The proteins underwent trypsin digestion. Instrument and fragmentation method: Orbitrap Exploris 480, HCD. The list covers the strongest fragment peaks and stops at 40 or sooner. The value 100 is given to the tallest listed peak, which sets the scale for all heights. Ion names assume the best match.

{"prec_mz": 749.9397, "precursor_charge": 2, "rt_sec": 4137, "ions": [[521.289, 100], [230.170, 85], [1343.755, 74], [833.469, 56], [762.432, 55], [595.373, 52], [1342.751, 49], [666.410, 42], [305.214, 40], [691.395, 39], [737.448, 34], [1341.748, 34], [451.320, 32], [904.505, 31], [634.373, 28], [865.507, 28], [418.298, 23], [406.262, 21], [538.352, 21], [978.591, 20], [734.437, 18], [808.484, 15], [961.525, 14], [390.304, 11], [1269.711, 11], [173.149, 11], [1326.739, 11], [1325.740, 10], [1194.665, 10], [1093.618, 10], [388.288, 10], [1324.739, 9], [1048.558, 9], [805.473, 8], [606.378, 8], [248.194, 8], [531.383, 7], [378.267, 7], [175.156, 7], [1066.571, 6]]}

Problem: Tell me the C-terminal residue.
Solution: It is lysine (K).

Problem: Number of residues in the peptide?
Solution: It contains 10 residues.

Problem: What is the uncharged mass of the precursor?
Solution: 1497.865 Da [(m/z − 1.00728) × 2].

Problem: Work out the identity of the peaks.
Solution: 451.320 -> y1 +K(tmtpro), 538.352 -> y2 +S, 595.373 -> y3 +G, 666.410 -> y4 +A, 737.448 -> y5 +A, 808.484 -> y6 +A, 865.507 -> y7 +G, 978.591 -> y8 +L, 1093.618 -> y9 +D, 406.262 -> b1 +(tmtpro)-T, 521.289 -> b2 +D, 634.373 -> b3 +L, 691.395 -> b4 +G, 762.432 -> b5 +A, 833.469 -> b6 +A, 904.505 -> b7 +A, 961.525 -> b8 +G, 1048.558 -> b9 +S, 378.267 -> a1, 606.378 -> a3, 734.437 -> a5, 805.473 -> a6, 305.214 -> intact tag

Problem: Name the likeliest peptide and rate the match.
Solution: (tmtpro)-TDLGAAAGSK(tmtpro) - 99%

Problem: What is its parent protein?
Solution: H/ACA ribonucleoprotein complex subunit 2 (NHP2, Q9NX24), residues 112 to 121.

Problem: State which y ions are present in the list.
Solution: y1, y2, y3, y4, y5, y6, y7, y8 and y9.